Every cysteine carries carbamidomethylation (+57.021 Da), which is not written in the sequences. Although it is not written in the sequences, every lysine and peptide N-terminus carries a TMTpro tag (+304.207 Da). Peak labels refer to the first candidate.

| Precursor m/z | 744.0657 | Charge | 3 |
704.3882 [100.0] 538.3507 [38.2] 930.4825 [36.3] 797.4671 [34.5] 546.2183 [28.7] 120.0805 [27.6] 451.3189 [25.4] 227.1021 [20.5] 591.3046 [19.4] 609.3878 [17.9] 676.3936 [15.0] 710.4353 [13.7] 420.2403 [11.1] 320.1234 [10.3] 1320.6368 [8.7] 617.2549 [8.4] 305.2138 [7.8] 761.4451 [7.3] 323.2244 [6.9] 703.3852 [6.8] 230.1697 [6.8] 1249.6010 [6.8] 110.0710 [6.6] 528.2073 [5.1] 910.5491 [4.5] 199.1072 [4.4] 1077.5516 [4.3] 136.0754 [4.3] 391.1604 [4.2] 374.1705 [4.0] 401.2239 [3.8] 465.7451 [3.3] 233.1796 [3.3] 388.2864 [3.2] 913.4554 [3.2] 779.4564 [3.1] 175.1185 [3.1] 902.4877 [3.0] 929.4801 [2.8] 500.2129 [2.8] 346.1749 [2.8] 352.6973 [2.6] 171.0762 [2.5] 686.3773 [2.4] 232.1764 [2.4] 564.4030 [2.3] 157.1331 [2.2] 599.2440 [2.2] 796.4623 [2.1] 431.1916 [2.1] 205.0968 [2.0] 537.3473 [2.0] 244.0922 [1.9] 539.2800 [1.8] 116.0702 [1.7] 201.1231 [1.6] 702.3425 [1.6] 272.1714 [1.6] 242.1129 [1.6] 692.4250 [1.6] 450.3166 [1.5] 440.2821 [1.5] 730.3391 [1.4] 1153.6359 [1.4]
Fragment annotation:
m/z 120.0805: immonium F
m/z 199.1072: PE-CO internal
m/z 201.1231: IS internal
m/z 205.0968: FG internal
m/z 227.1021: PE internal
m/z 244.0922: GDA internal
m/z 305.2138: whole tag
m/z 320.1234: FGD internal
m/z 374.1705: PEF internal
m/z 391.1604: FGDA internal
m/z 420.2403: b1
m/z 431.1916: PEFG internal
m/z 451.3189: y1
m/z 538.3507: y2
m/z 546.2183: PEFGD internal
m/z 591.3046: b3
m/z 609.3878: y3
m/z 617.2549: PEFGDA internal
m/z 676.3936: a4
m/z 686.3773: b4-H2O
m/z 692.4250: y4-H2O
m/z 704.3882: b4
m/z 710.4353: y4
m/z 779.4564: y5-H2O
m/z 797.4671: y5
m/z 902.4877: a6
m/z 910.5491: y6
m/z 913.4554: b6-NH3
m/z 930.4825: b6
m/z 1077.5516: b7
m/z 1153.6359: y9
m/z 1249.6010: b9
m/z 1320.6368: b10
Match: N[Deamidated]GNLPEFGDAISTASK
Chance of being right: 0.98
Formula: C85[13C]14H158N20[15N]4O33 | Calculated mass: 2229.1774 Da | Matched intensity: 83% | Backbone bonds with an ion: 12 of 15 | Taxon: Homo sapiens | Order not shown by the fragments: G2-N3, P5-E6, G8-D9

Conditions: Sample origin: Homo sapiens. Protease for the digest: trypsin. MS instrument: Orbitrap Exploris 480 | fragmentation: HCD.